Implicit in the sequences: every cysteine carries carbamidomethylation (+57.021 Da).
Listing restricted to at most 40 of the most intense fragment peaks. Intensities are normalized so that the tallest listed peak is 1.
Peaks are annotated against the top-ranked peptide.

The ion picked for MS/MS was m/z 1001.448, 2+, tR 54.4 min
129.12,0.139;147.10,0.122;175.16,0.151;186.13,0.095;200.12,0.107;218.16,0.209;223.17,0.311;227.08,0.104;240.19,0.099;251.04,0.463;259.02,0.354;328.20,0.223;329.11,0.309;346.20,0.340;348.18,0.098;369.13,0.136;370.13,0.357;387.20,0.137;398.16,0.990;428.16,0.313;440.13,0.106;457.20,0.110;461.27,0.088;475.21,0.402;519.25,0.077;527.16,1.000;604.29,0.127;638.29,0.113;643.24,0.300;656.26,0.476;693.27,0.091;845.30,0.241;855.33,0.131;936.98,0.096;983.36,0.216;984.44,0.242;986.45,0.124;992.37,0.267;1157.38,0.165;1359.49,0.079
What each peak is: -
ID: unknown
Measured neutral mass: 2000.881 Da

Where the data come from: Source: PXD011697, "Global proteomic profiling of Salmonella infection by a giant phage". In terms of species, the sample is from Salmonella phage SPN3US. Experimental condition: material: cells; medium: M9CA medium with glucose. The proteins were cleaved with trypsin. Data acquired on Orbitrap Fusion Lumos. Fragment tolerance: 0.5 m/z.